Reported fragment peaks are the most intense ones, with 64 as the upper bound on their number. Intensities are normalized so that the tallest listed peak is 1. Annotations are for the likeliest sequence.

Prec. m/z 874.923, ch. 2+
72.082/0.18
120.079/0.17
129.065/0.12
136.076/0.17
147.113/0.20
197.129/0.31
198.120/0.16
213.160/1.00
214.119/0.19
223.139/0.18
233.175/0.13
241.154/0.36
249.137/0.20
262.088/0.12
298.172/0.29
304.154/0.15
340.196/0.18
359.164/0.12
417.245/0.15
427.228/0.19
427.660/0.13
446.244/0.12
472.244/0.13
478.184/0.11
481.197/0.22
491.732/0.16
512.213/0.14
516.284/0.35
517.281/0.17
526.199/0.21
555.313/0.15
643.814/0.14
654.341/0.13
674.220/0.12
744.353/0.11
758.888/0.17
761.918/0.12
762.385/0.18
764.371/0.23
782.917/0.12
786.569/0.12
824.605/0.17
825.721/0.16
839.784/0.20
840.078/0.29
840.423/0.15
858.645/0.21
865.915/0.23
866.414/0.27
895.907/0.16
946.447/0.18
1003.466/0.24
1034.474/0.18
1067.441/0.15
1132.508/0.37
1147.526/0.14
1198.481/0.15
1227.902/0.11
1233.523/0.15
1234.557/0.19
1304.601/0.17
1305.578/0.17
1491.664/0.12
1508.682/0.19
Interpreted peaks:
213.160: a2
1132.508: y10
241.154: b2
516.284: b5
298.172: b3
866.414: precursor-NH3 2+
1003.466: y9
865.915: precursor-H2O 2+
427.228: b4-H2O
1508.682: y14
72.082: immonium V
946.447: y8
1304.601: y12
120.079: immonium F
1491.664: y14-NH3
Peptide call: [Delta:H(2)C(2)]-TLGFATEGDIDEVAER
Assignment confidence: speculative, 35%
Next best: something unlisted (fair, 65%)

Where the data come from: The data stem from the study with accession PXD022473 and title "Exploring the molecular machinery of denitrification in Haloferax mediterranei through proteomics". The analysed material came from Haloferax mediterranei ATCC 33500. The digest was prepared with trypsin. Fragmentation used: CID.